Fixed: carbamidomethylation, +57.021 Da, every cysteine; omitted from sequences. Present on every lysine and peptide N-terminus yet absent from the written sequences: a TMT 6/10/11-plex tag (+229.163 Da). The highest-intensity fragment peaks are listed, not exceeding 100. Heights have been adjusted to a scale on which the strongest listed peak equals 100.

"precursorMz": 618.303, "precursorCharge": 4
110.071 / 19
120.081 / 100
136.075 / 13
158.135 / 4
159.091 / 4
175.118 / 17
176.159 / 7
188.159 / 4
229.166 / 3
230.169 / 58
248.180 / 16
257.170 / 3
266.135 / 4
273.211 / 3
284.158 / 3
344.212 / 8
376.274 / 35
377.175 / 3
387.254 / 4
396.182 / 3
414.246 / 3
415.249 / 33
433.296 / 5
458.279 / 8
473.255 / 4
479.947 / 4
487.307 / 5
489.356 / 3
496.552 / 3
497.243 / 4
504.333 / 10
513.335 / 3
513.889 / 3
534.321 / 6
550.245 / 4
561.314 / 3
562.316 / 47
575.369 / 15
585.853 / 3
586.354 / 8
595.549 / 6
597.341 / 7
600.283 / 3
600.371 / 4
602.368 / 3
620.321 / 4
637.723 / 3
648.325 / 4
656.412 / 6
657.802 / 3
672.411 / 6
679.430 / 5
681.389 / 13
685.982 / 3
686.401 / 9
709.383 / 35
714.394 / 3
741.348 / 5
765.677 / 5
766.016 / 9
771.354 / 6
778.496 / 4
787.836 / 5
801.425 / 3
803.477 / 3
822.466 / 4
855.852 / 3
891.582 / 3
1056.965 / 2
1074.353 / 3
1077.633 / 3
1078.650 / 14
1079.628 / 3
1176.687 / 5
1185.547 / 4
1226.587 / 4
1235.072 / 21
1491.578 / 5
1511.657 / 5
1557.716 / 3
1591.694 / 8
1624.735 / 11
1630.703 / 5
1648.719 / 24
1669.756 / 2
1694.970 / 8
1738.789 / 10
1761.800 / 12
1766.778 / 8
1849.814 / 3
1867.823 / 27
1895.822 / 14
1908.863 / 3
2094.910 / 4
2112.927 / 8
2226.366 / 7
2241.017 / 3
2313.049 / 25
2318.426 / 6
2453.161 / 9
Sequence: NAFFIGNYQGCINEAQK + a calcium ion in place of two protons (+37.947 Da) (site open)
Confidence in the match: probable, 90%
Protein: Coatomer subunit epsilon (NEMVEDRAFT_v1g227384, A7SPR7)
Organism: Nematostella vectensis
Assigned peaks:
* 120.081 = imm(F)
* 136.075 = imm(Y)
* 230.169 = intact tag
* 344.212 = b1
* 376.274 = y1
* 387.254 = a2
* 415.249 = b2
* 487.307 = y2-NH3
* 504.333 = y2
* 534.321 = a3
* 562.316 = b3
* 575.369 = y3
* 657.802 = y9^2
* 681.389 = a4
* 709.383 = b4
* 787.836 = y11-NH3^2
* 822.466 = b5
* 1591.694 = y11
* 1630.703 = y12-H2O
* 1648.719 = y12
* 1761.800 = y13
* 1867.823 = a14
* 1895.822 = b14
* 1908.863 = y14
* 2094.910 = b16

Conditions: The origin of the sample is Nematostella vectensis. Recorded for this sample: material: decellularized mesoglea (extracellular matrix). Proteolysis: trypsin. Recorded on Q Exactive.